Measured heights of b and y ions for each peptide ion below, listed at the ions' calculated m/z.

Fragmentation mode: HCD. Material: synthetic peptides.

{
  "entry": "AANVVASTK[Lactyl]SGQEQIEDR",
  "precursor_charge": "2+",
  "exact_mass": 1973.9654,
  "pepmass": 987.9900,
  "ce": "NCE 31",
  "mz_values": [143.081,175.119,257.124,290.146,356.193,419.188,455.261,526.298,532.273,660.331,714.378,789.374,917.432,974.454,1061.486,1261.602,1315.649,1362.650,1449.682,1520.719,1619.787,1718.856],
  "intensity_values": [177,594,864,244,999,385,316,268,43,206,14,214,191,465,767,266,41,126,798,702,222,64],
  "label": ["b2","y1","b3","y2","b4","y3","b5","b6","y4","y5","b8","y6","y7","y8","y9","y10","b13","y11","y12","y13","y14","y15"]
}

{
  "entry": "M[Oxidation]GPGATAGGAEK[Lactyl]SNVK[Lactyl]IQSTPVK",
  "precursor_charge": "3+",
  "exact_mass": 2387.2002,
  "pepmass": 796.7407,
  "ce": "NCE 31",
  "mz_values": [147.113,205.064,246.181,302.117,343.234,359.138,444.282,486.790,531.314,593.346,602.260,636.862,659.291,659.372,716.303,772.456,916.383,972.572,1015.542,1023.494,1071.641,1185.684,1203.531,1272.716,1317.574,1416.642],
  "intensity_values": [999,101,91,81,668,113,260,45,179,128,869,118,127,434,238,797,70,926,58,86,199,97,77,124,85,64],
  "label": ["y1","b2","y2","b3","y3","b4","y4","y8 2+","y5","y10 2+","b7","y11 2+","b14 2+","y6","b9","y7","b11","y8","y19 2+","b20 2+","y9","y10","b13","y11","b14","b15"]
}

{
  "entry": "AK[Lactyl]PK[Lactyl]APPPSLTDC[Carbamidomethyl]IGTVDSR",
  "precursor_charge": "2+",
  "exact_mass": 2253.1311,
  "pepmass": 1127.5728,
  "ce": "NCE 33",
  "mz_values": [175.119,262.151,272.160,369.213,377.178,476.246,569.329,577.294,634.315,640.366,747.400,1092.054],
  "intensity_values": [57,263,188,999,28,15,84,23,83,115,23,75],
  "label": ["y1","y2","b2","b3","y3","y4","b4","y5","y6","b5","y7","y19 2+"]
}

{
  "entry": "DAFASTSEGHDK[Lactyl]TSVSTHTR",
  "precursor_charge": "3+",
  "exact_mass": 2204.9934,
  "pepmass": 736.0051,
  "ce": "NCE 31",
  "mz_values": [175.119,187.071,276.167,334.140,405.177,413.226,444.730,492.209,514.273,601.305,602.302,670.831,699.342,700.374,763.863,787.406,807.379,857.903,888.453,897.395,901.419,936.938,1010.472,1088.569,1203.596,1340.655,1397.677],
  "intensity_values": [315,363,84,703,173,64,7,35,67,269,85,106,288,166,61,95,314,354,89,20,999,649,87,106,70,14,35],
  "label": ["y1","b2","y2","b3","b4","y3","y8 2+","b5","y4","y5","y10 2+","y11 2+","y12 2+","y6","y13 2+","y7","y14 2+","y15 2+","y8","b17 2+","y16 2+","y17 2+","y18 2+","y9","y10","y11","y12"]
}

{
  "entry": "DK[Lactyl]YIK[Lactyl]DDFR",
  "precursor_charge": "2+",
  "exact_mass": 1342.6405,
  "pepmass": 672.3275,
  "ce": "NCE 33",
  "mz_values": [175.119,316.150,322.187,437.214,479.214,552.241,752.357,865.441,1028.505],
  "intensity_values": [892,667,559,101,277,94,519,428,999],
  "label": ["y1","b2","y2","y3","b3","y4","y5","y6","y7"]
}

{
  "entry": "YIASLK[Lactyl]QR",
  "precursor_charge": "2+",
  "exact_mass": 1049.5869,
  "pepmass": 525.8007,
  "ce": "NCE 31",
  "mz_values": [175.119,277.155,303.178,308.692,348.192,352.208,387.727,435.224,438.745,503.294,616.378,703.410,774.447,887.531],
  "intensity_values": [57,231,42,14,42,14,8,10,1,106,89,245,999,63],
  "label": ["y1","b2","y2","y4 2+","b3","y5 2+","y6 2+","b4","b7 2+","y3","y4","y5","y6","y7"]
}

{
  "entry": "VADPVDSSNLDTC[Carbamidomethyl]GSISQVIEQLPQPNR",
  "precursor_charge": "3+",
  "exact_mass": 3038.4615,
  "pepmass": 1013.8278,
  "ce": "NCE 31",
  "mz_values": [171.113,175.119,286.140,383.193,386.215,482.261,491.259,514.273,597.288,611.326,724.410,761.423,852.469,981.511,998.479,1021.502,1094.595,1113.506,1193.664,1214.554,1321.722,1408.754,1518.638,1631.722],
  "intensity_values": [13,62,71,43,223,79,11,27,34,999,260,6,111,306,74,12,298,38,127,8,173,38,39,20],
  "label": ["b2","y1","b3","b4","y3","b5","y8 2+","y4","b6","y5","y6","y13 2+","y7","y8","b10","y18 2+","y9","b11","y10","b12","y11","y12","b15","b16"]
}

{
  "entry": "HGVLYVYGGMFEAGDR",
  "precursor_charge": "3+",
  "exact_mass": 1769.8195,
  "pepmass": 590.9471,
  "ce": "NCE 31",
  "mz_values": [175.119,294.156,347.167,407.240,413.182,418.204,547.247,570.303,612.797,669.372,677.318,694.315,712.837,739.343,832.435,882.377,939.399,946.478,1077.519,1102.462,1224.587],
  "intensity_values": [772,36,109,174,60,556,454,542,82,999,24,956,68,29,174,111,557,293,79,41,16],
  "label": ["y1","b3","y3","b4","y7 2+","y4","y5","b5","b11 2+","b6","b12 2+","y6","b13 2+","y13 2+","b7","y8","y9","b9","b10","y10","b11"]
}

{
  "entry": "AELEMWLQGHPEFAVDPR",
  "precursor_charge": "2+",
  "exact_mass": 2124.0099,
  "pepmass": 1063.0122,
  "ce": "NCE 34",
  "mz_values": [175.119,201.087,272.172,314.171,443.214,574.254,704.373,760.333,873.417,930.468,1067.527,1124.548,1195.556,1365.691,1421.652,1551.770,1853.853],
  "intensity_values": [185,56,999,39,46,35,16,55,21,70,20,40,32,29,18,34,44],
  "label": ["y1","b2","y2","b3","b4","b5","y6","b6","b7","y8","y9","y10","b10","y12","b12","y13","b16"]
}

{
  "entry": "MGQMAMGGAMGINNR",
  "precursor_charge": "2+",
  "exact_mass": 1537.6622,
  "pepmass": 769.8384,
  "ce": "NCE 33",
  "mz_values": [175.119,189.069,289.162,317.128,403.205,448.168,516.289,519.205,573.310,650.246,704.351,775.388,832.409,889.431,1020.471,1091.508,1222.549,1407.629],
  "intensity_values": [136,51,34,518,91,68,37,106,178,29,179,108,236,999,805,649,279,25],
  "label": ["y1","b2","y2","b3","y3","b4","y4","b5","y5","b6","y6","y7","y8","y9","y10","y11","y12","y14"]
}